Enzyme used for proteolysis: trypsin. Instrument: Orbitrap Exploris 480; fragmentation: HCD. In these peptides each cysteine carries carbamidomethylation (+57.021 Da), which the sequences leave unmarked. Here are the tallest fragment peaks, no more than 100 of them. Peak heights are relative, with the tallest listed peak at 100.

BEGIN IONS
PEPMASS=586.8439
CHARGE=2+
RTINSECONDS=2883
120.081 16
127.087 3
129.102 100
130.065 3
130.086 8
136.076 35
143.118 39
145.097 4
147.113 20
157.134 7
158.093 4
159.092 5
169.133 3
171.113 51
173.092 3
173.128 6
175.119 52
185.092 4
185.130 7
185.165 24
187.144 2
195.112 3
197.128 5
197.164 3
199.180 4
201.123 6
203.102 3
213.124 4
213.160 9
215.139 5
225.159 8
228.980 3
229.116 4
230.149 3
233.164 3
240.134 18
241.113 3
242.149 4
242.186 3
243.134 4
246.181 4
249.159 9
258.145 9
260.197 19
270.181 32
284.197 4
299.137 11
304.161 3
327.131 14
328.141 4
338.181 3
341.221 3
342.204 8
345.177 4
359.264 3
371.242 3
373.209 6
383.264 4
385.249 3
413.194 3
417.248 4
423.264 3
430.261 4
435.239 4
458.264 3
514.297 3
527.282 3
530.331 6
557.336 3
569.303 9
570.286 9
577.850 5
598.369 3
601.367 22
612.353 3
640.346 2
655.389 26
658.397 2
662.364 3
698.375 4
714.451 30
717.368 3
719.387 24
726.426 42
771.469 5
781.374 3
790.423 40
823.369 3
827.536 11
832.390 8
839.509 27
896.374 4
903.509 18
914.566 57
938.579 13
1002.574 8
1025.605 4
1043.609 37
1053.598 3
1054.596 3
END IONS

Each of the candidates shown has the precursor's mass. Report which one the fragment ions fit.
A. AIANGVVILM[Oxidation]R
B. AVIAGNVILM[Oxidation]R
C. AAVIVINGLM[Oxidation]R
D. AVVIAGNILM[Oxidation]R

Answer: D (AVVIAGNILM[Oxidation]R).

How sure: 99%
Fragment annotation: 143.118 a2+, 158.093 y1-NH3+, 171.113 b2+, 175.119 y1+, 242.149 int. IAG, 242.186 a3+, 270.181 b3+, 284.197 int. VIA, 341.221 int. NIL, 371.242 y3-CH4SO+, 383.264 b4+, 435.239 y3+, 598.369 y5-CH4SO+, 655.389 y6-CH4SO+, 662.364 y5+, 719.387 y6+, 726.426 y7-CH4SO+, 790.423 y7+, 839.509 y8-CH4SO+, 903.509 y8+, 938.579 y9-CH4SO+, 1002.574 y9+
Probable second peptide in the scan: KESIIALLER (2+), giving 258.145 b2+, 304.161 y2+, 345.177 b3+, 417.248 y3+, 458.264 b4+, 530.331 y4+, 601.367 y5+, 714.451 y6+, 827.536 y7+, 914.566 y8+, 1043.609 y9+